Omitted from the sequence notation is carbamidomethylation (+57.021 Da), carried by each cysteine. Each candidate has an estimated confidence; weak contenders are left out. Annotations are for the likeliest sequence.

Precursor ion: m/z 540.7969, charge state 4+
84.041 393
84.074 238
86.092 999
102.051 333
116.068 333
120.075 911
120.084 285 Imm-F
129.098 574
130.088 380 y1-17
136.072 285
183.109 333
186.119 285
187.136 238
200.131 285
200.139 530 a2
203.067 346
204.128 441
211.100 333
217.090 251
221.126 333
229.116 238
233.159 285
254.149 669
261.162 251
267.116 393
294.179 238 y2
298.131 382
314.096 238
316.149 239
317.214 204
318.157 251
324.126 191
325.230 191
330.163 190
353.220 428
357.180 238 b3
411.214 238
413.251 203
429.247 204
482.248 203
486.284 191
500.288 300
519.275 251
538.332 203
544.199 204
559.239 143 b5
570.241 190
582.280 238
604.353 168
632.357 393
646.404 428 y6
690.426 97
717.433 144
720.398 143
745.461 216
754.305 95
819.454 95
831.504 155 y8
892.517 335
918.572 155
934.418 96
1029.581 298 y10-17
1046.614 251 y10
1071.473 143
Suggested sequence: NLESDETLLVQSGKPVGVFK
Match confidence: probable
Other candidates: n/a
Formula: C96H158N24O32
Precursor error: +5.1 ppm
Intensity explained: 16%
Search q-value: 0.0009
Protein: Urocanate hydratase (hutU, A6T6L0)
Protein's organism: Klebsiella pneumoniae
Observed mass: 2159.158 Da
Order taken from the database: N1-E3, S4-D5, E6-V10, Q11-S12, G13-K14, P15-V18, F19-K20

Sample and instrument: Organism of origin: Klebsiella pneumoniae. The sample: extract: phosphopeptide enrichment. Protease used: trypsin. These spectra were measured on TripleTOF 5600.